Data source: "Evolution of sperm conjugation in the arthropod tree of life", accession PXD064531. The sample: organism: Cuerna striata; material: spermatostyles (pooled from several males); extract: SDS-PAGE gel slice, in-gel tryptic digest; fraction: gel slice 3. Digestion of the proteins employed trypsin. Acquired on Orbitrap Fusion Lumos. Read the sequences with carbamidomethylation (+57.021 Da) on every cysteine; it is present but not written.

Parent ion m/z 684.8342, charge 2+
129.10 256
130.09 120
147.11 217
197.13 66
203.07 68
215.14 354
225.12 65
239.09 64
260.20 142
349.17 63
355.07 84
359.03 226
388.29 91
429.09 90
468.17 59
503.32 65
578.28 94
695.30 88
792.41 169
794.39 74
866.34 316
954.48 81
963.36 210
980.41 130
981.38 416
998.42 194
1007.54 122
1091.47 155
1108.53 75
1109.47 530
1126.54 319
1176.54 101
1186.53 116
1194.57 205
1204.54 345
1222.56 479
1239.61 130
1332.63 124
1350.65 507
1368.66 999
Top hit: ELGDNISDDKLK and a sodium ion in place of a proton (+21.982 Da), position not fixed by the fragments
Confidence in the match: 90%
Peak assignments: 1368.66 = precursor+ | 1109.47 = b10+ | 1222.56 = b11+ | 981.38 = b9+ | 215.14 = a2+ | 1204.54 = b11-H2O+ | 1126.54 = y10+ | 866.34 = b8+ | 129.10 = y1-H2O+ | 147.11 = y1+ | 963.36 = b9-H2O+ | 1194.57 = a11+ | 1091.47 = b10-H2O+ | 260.20 = y2+ | 1239.61 = y11+ | 130.09 = y1-NH3+ | 388.29 = y3+ | 1108.53 = y10-H2O+ | 203.07 = SD internal | 225.12 = b2-H2O+ | 503.32 = y4+